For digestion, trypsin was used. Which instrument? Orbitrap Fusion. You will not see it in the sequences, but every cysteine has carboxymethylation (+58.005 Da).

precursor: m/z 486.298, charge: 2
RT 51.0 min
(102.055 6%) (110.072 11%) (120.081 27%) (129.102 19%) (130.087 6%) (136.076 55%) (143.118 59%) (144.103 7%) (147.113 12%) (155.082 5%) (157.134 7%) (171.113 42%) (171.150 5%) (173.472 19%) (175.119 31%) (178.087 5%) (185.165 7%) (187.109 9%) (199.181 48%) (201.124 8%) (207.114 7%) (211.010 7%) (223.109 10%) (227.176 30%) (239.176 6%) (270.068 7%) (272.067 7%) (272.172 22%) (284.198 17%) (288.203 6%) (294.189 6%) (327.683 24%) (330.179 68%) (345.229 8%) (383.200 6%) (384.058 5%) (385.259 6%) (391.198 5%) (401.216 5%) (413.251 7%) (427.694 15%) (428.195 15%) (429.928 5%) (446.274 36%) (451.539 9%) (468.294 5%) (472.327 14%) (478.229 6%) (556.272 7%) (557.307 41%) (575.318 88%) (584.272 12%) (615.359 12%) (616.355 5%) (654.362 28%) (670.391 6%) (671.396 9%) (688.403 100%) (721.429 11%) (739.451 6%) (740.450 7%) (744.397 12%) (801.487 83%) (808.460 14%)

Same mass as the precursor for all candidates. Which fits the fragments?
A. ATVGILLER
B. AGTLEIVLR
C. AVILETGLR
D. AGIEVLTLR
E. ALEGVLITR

The answer is C. b and y ion matches: 1 for A, 2 for B, 9 for C, 2 for D and 1 for E.

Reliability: secure
Fragment assignments:
688.403	y6
575.318	y5
801.487	y7
143.118	a2
199.181	internal IL-CO
171.113	b2
557.307	y5-H2O
446.274	y4
175.119	y1
227.176	internal IL
284.198	b3
345.229	y3
670.391	y6-H2O
288.203	y2
102.055	immonium E